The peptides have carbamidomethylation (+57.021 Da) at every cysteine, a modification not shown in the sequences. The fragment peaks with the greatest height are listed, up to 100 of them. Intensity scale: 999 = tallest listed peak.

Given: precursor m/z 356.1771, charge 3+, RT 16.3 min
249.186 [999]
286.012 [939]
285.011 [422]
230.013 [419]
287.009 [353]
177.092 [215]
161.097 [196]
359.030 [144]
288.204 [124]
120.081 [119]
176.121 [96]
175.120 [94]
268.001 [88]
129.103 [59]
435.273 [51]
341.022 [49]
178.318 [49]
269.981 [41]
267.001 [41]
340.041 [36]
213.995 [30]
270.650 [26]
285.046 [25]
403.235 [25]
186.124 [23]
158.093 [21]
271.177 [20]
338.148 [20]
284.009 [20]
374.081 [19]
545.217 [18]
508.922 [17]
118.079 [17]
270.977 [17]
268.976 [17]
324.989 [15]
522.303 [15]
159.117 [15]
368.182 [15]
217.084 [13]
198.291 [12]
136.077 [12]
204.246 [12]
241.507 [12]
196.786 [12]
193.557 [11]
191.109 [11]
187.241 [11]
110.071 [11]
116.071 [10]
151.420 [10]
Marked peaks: 175.120: y1; 288.204: y2; 435.273: y3; 522.303: y4; 186.124: b2; 545.217: b5; 158.093: y1-NH3; 271.177: y2-NH3; 120.081: imm. F
Interpretation: GKEDDSFLR, 0.90
Elemental formula: C45H71N13O17 | Calculated mass: 1065.5091 Da | Precursor error: +0.4 ppm | Cleavages seen: 5 of 8 | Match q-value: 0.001 | Protein match: DNA-directed RNA polymerase I subunit RPA2 (POLR1B, Q9H9Y6) | Protein positions: 271-279 | Precursor neutral mass: 1065.509 Da | Residues the ladder does not order: G1-K2, E3-D5

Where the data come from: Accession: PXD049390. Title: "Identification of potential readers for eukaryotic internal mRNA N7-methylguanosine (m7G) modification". The sample material stems from Homo sapiens. Peptides were produced with trypsin as the protease. Instrument of acquisition: Orbitrap Fusion Lumos.